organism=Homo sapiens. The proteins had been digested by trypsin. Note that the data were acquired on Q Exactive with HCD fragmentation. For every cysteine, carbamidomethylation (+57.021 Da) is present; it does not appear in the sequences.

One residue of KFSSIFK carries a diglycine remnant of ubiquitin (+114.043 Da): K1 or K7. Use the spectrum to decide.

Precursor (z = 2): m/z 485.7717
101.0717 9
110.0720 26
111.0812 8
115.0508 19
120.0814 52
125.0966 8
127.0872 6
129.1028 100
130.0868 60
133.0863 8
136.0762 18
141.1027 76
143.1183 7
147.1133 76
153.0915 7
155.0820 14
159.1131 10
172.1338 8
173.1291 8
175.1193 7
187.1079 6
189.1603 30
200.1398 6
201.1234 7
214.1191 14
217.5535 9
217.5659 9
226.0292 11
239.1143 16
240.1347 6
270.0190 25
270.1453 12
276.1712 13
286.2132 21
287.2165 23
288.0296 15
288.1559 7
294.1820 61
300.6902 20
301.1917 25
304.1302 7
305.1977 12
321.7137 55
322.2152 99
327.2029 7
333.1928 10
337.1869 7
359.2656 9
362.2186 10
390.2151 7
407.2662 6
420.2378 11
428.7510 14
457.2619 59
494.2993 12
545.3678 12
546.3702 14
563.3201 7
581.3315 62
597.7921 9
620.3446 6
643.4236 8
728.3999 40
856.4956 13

Agreement with y1 at 147.1133, y2 at 294.1820 and y5 at 581.3315 is found for K1 but not for K7. The site is K1, that is, K(+114.04)FSSIFK.

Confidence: very strong, 99%
Peak annotations:
129.1028: y1-H2O
147.1133: y1
581.3315: y5
294.1820: y2
130.0868: y1-NH3
120.0814: imm. F
728.3999: y6
276.1712: y2-H2O
270.1453: int SSI-H2O
494.2993: y4
362.2186: a2
390.2151: b2
563.3201: y5-H2O
288.1559: int SSI
407.2662: y3